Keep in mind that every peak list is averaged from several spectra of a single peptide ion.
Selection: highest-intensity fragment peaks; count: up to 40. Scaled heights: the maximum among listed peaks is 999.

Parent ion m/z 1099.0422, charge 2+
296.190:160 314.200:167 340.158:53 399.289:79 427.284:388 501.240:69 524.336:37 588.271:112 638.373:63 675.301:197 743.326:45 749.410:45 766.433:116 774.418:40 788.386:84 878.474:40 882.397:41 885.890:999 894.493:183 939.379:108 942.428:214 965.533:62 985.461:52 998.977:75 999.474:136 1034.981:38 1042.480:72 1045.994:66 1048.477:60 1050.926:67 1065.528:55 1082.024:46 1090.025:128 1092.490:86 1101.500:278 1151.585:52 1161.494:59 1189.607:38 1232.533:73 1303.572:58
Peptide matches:
1. LSLLPNQQAADEELSSYYR: 0.99
PTMs: none | Molecular formula: C96H149N25O34 | Monoisotopic mass: 2196.0699 Da | Cleavages seen: 15 of 18 | Order not fixed by the main ion series: Y17-R19
Peak annotations: y3 501.240, y4 588.271, y5 675.301, y6 788.386, y9 1161.494, y10 1232.533, y11 1303.572, y15++ 885.890, y16++ 942.428, y17++ 998.977, y18++ 1042.480, b3 314.200, b4 427.284, b5 524.336, b6 638.373, b7 766.433, b8 894.493, b9 965.533, b11 1151.585, b3-H2O 296.190, b7-NH3 749.410, a4 399.289, p-H2O++ 1090.025, internal-PNQ 340.158, y17++ isotope 999.474

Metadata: Sample: Zea mays. The method of fragmentation was CID.